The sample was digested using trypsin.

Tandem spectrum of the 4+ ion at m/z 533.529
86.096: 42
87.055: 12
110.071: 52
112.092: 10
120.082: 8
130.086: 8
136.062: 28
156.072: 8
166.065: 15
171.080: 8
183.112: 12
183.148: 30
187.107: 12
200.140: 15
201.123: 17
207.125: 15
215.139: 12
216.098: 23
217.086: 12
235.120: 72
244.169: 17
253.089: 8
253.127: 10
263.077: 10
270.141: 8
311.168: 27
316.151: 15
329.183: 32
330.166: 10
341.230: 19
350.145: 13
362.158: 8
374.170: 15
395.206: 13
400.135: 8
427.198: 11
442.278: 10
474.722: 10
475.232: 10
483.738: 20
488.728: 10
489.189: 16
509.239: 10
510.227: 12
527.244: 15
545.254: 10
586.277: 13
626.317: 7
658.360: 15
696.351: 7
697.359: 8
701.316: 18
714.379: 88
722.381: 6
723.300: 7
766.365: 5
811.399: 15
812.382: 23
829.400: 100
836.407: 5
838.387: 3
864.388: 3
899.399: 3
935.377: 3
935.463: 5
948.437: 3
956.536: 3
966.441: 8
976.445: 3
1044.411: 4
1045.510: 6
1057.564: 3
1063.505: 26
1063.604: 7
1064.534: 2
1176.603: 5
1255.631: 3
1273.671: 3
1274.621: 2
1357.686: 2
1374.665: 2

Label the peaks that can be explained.
244.17 is y2 | 341.23 is y3 | 714.38 is y6 | 1176.60 is y10 | 1273.67 is y11 | 1374.67 is y12 | 215.14 is b2 | 329.18 is b3 | 442.28 is b4 | 658.36 is b6 | 130.09 is y1-NH3 | 697.36 is y6-NH3 | 811.40 is y7-NH3 | 948.44 is y8-NH3 | 474.72 is y8-NH3^2+ | 1045.51 is y9-NH3 | 1357.69 is y12-NH3 | 836.41 is y15-H2O^2+ | 311.17 is b3-H2O | 935.46 is b17-H2O^2+ | 374.17 is GC[+57.0215]R internal | 86.10 is imm L/I | 87.06 is imm N | 110.07 is imm H | 112.09 is imm R-NH3 | 475.23 is y8-NH3^2+ isotope

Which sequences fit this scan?
ITNITDVTPNPHNGC[+57.0215]RPPK - 90%

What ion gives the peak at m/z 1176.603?
m/z 1176.603 is assigned as y10, that is, the last 10 residues (NPHNGCRPPK), charge 1+.

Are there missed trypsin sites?
None present.

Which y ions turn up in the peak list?
y2, y3, y6, y10, y11 and y12.